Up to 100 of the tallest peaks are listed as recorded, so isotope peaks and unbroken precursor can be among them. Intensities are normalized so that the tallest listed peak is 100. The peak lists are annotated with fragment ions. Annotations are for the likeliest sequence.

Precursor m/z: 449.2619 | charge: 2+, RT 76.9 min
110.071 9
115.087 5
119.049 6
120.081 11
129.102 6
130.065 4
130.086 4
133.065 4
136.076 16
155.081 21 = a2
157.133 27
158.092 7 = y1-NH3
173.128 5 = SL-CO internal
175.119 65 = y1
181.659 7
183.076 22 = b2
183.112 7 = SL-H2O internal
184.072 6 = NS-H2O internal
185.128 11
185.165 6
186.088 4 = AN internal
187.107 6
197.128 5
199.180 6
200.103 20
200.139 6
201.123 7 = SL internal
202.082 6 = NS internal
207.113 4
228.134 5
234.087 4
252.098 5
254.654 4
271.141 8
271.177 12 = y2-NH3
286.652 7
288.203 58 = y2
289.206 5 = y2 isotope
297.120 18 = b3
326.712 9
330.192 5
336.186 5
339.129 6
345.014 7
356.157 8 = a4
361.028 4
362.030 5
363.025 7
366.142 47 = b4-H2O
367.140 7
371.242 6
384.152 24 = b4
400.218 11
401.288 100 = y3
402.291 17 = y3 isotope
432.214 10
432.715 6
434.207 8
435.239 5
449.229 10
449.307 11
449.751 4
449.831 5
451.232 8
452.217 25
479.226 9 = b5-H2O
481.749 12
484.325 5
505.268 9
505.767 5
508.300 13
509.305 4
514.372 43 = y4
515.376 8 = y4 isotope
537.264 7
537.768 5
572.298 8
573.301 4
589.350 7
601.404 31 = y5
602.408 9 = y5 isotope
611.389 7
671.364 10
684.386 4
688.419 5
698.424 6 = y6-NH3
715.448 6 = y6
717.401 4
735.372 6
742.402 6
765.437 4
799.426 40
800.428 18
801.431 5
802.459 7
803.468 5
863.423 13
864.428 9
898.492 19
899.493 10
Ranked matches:
  (pyro)-QANSLLLR (very strong, 99%)
Monoisotopic mass: 896.5080 Da; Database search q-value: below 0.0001; Protein: 3'-phosphoadenosine 5'-phosphate phosphatase (cysQ, P9WKJ1); Protein positions: 52-59; Order taken from the database: Q1-A2

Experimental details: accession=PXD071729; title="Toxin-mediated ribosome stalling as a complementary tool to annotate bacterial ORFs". The sample analysed here came from Mycobacterium tuberculosis H37Rv. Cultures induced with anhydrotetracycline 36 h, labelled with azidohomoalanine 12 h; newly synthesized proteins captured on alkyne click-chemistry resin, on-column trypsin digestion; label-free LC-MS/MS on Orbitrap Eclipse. Proteins were proteolysed with trypsin. Instrument = Orbitrap Eclipse.